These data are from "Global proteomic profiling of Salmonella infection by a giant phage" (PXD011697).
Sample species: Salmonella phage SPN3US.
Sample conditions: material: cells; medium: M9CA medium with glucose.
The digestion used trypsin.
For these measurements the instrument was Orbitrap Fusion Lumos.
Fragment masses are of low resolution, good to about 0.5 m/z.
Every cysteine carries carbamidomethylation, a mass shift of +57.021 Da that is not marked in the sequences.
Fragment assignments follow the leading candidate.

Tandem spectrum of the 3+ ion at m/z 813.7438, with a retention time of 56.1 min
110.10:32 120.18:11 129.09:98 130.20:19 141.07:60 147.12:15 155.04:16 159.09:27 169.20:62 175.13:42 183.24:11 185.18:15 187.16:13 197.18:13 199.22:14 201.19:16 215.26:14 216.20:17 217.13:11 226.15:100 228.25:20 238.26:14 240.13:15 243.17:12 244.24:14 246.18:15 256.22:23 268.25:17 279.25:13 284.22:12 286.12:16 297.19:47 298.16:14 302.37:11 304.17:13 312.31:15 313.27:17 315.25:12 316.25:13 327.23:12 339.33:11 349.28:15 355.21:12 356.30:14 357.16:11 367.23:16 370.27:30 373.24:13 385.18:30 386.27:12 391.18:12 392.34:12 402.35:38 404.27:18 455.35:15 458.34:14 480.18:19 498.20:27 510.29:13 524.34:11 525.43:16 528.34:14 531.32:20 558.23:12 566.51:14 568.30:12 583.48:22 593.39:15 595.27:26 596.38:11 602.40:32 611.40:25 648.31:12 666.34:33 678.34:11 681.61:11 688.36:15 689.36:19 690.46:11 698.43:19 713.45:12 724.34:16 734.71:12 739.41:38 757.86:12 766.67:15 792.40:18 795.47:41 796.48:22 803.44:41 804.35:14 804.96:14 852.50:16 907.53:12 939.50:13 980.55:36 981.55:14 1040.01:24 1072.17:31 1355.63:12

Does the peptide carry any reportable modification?
Yes, this peptide has oxidation on M20.

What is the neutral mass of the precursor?
2438.210 Da [(m/z − 1.00728) × 3].

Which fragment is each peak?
{"y1 +R": 175.13, "y2 +A": 246.18, "y5 +TM(ox)T": 595.27, "y6 +A": 666.34, "y7 +H": 803.44, "y7^2+": 402.35, "y20^2+": 1072.17, "b2 +AP": 169.20, "b3 +K": 297.19, "b5^2+ +PG": 226.15, "b9": 907.53, "y6-18": 648.31, "a2": 141.07, "a6": 524.34, "immonium H": 110.10, "y5 13C": 596.38, "y7 13C": 804.35}

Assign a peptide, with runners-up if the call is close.
APKPGTELLLGDDESIHATM(ox)TAR
Confidence in the match: confident

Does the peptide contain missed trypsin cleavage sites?
Missed cleavages: none.

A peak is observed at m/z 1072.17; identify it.
Peak m/z 1072.17 -> y20^2+: the last 20 residues (PGTELLLGDDESIHATMTAR), charge 2+.

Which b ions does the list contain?
b2, b3, b5 and b9.

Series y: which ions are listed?
y1, y2, y5, y6, y7 and y20.